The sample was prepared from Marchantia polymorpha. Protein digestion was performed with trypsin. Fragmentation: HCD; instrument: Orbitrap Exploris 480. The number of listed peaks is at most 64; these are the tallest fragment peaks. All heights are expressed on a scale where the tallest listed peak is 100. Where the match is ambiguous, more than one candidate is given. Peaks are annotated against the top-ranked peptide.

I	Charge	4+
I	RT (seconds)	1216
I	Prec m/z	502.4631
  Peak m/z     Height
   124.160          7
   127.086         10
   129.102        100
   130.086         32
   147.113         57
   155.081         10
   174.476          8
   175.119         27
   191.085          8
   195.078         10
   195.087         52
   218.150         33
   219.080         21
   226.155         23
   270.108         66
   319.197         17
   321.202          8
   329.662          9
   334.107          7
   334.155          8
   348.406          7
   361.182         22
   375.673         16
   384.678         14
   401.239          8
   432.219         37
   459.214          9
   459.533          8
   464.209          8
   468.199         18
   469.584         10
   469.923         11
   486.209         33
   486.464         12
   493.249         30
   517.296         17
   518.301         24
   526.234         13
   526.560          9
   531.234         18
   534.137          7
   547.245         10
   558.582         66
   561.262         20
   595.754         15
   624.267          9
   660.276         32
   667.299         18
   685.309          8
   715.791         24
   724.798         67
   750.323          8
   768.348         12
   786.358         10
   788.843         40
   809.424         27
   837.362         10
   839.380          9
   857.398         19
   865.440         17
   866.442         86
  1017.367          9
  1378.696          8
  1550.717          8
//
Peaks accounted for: 175.119 -> y1 | 361.182 -> y3 | 432.219 -> y4 | 547.245 -> y5 | 531.234 -> y9 2+ | 595.754 -> y10 2+ | 660.276 -> y11 2+ | 724.798 -> y12 2+ | 788.843 -> y13 2+ | 526.234 -> y13 3+ | 837.362 -> y14 2+ | 558.582 -> y14 3+ | 219.080 -> b2 | 334.107 -> b3 | 715.791 -> y12-H2O 2+ | 155.081 -> b2-CH4SO | 270.108 -> b3-CH4SO | 191.085 -> a2 | 486.464 -> p-CH4SO 4+
Peptide: M[+15.9949]ADPKEEEQRDDDAGER
Certainty: 0.99
Monoisotopic mass: 2005.8283 Da | Intensity explained: 37% | Cleavages seen: 11 of 16 | From protein: MI domain-containing protein (AXG93_2964s1260, A0A176VIT2) | Protein positions: 336-352 | Organism: Marchantia polymorpha | Residues the ladder does not order: M1-A2, Q9-D12, G15-E16
Further peaks fit a co-eluting peptide: HGGSFPTTAK, charge 2, m/z 501.75; its peaks: 147.113 -> y1 | 195.087 -> b2 | 218.150 -> y2 | 319.197 -> y3 | 486.209 -> b5 | 517.296 -> y5 | 865.440 -> y9